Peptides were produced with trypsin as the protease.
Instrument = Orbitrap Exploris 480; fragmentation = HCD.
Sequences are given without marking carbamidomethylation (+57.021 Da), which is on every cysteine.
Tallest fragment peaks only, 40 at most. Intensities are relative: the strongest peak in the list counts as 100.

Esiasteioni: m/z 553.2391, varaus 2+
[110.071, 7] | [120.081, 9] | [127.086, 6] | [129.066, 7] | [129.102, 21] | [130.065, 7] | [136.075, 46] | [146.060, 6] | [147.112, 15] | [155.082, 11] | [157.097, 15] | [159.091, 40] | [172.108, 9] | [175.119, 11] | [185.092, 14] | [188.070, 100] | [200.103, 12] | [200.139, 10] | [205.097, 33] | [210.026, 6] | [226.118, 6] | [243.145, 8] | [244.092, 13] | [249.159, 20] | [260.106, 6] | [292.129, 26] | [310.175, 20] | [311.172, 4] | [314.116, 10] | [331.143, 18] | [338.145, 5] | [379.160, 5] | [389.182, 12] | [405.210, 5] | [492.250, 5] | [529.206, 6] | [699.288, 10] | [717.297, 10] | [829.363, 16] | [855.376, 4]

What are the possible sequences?
1. QAMQSGGGPSW (confidence 0.99)

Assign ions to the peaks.
159.091 -> W immonium; 172.108 -> a2; 200.103 -> b2; 205.097 -> y1; 292.129 -> y2; 314.116 -> b3-17; 331.143 -> b3; 389.182 -> y3; 529.206 -> b5-17; 699.288 -> b8-18; 717.297 -> b8